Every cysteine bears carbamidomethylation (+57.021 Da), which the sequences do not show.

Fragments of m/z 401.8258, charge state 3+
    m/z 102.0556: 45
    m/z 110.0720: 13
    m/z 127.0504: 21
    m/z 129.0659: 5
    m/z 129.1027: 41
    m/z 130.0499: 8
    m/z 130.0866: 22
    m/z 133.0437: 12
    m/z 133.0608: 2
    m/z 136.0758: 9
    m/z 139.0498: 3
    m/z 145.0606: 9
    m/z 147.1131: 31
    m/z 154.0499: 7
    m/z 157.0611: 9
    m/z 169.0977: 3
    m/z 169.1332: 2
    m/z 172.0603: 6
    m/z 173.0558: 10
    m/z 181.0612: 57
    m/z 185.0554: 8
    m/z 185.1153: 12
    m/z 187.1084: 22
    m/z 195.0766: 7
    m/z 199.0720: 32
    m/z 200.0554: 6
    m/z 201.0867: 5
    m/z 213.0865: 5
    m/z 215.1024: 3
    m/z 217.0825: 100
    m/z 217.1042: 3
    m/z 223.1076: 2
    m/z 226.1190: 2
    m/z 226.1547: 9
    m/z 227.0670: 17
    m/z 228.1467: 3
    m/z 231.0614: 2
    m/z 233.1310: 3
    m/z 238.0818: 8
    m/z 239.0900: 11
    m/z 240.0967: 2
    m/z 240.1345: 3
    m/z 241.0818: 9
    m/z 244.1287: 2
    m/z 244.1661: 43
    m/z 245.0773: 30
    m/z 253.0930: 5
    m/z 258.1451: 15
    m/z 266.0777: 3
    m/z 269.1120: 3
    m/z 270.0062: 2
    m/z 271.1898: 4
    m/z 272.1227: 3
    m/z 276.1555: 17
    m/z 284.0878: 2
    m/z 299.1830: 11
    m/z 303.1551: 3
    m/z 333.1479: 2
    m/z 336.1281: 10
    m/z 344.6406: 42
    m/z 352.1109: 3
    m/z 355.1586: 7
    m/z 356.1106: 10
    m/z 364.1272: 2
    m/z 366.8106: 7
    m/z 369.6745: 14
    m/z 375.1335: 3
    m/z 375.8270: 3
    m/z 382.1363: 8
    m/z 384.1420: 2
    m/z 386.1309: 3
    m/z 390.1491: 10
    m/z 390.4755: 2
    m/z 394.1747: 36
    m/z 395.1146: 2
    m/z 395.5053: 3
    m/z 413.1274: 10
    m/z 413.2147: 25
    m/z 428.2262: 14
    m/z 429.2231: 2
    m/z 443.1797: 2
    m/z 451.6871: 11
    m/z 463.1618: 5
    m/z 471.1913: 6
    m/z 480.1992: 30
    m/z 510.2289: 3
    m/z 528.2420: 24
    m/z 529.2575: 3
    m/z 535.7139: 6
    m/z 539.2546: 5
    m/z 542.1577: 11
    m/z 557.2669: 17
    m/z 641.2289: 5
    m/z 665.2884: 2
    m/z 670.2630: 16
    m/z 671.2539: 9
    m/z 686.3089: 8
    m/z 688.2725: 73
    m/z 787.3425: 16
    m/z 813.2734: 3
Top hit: DEGDVCN[+0.9840]HEK (0.99)
Chemical formula: C46H70N14O22S; Precursor error: +3.8 ppm; Explained intensity: 60%; Protein match: Calcium uptake protein 1, mitochondrial (MICU1, Q9BPX6); Location: 78-87; Measured neutral mass: 1202.456 Da; Stretches of unproven order: D1-E2
Peak labels:
immonium E	102.0556
immonium H	110.0720
y1-H2O	129.1027
y1-NH3	130.0866
immonium C(cam)	133.0437
int(GD-CO)	145.0606
y1	147.1131
int(GD)	173.0558
int(DV-CO)	187.1084
int(DV)	215.1024
a2	217.0825
b2-H2O	227.0670
b2	245.0773
int(N[+0.9840]H)	253.0930
y2-H2O	258.1451
int(GDV)	272.1227
y2	276.1555
b3-H2O	284.0878
y5-NH3++	336.1281
y5++	344.6406
int(N[+0.9840]HE-H2O)	364.1272
int(DVC)	375.1335
int(N[+0.9840]HE)	382.1363
y6++	394.1747
int(CN[+0.9840]H)	413.1274
y3	413.2147
y7-NH3++	443.1797
y7++	451.6871
y8-H2O++	471.1913
y8++	480.1992
y4-H2O	510.2289
y4	528.2420
y9-H2O++	535.7139
y5-H2O	670.2630
y5	688.2725
y6	787.3425

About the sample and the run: The sample is from Homo sapiens. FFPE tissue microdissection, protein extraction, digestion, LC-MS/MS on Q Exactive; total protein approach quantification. Sample details: material: colorectal tissue, microdissected cells (FFPE); clinical group: cancer. Proteolysis was carried out with trypsin. Dissociation method: HCD.